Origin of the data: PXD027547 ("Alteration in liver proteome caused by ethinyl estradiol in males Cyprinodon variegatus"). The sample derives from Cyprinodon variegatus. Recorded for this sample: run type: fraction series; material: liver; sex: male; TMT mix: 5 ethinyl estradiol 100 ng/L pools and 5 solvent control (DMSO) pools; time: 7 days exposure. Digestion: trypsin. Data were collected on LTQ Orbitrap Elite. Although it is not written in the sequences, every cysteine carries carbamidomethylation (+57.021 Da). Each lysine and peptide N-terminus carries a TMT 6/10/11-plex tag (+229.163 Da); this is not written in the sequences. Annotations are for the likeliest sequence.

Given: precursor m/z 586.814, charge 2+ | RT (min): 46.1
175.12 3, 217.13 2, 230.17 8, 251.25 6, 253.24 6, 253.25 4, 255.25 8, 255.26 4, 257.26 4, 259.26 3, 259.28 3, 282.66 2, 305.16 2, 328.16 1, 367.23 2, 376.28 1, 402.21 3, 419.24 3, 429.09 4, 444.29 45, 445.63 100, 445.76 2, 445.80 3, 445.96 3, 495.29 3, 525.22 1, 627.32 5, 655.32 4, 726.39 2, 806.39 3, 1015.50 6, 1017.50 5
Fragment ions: 175.12 is y1 +R; 419.24 is y3 +PF; 806.39 is y6 +QCV; 367.23 is b1 +H; 495.29 is b2 +Q; 655.32 is b3 +C; 305.16 is y2-NH3; 402.21 is y3-NH3; 627.32 is a3; 230.17 is whole tag
Putative peptide: HQCVPFR (high)
Mods: only the fixed ones; Formula: C49[13C]4H82N15[15N]O12S; Calculated mass: 1171.6123 Da; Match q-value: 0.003; Order not shown by the fragments: P5-F6